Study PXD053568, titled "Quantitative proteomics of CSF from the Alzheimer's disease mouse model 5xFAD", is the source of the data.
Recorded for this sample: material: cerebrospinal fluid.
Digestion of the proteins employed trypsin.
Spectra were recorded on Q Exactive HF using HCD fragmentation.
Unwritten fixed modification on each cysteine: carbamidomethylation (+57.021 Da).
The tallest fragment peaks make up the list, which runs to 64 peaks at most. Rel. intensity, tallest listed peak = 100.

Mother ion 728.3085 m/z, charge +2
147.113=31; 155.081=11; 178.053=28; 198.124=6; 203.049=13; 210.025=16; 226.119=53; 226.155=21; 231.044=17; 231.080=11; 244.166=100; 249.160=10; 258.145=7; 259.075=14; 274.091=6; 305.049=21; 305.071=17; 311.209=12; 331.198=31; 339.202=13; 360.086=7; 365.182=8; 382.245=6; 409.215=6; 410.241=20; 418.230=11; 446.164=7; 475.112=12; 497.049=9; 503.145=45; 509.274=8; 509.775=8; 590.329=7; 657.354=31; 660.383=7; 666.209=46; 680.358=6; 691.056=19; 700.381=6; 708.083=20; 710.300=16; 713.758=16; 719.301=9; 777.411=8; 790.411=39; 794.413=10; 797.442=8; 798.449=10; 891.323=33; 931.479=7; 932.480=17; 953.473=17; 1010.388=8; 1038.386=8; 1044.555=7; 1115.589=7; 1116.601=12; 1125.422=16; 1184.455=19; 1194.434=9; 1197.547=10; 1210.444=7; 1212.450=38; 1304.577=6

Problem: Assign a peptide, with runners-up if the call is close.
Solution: M(+15.99)E(-18.01)EDYPQFSSPK (90%)

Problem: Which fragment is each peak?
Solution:
y1	147.113
int. PQ-CO	198.124
int. PQ	226.119
y2-H2O	226.155
a2	231.080
y2	244.166
b2	259.075
y3	331.198
y4	418.230
b4	503.145
b5	666.209
p-H2O²⁺	719.301
y7	790.411
b7	891.323
y8	953.473
a8	1010.388
b8	1038.386
b9	1125.422
a10	1184.455
b10-H2O	1194.434
y10	1197.547
b10	1212.450

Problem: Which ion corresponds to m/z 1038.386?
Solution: The peak at m/z 1038.386 belongs to b8, i.e. the first 8 residues (MEEDYPQF), charge 1+.

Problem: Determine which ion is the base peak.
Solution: Peak at m/z 244.166, assigned y2: the last 2 residues (PK), charge 1+.

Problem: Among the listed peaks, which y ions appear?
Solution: y1, y2, y3, y4, y7, y8 and y10.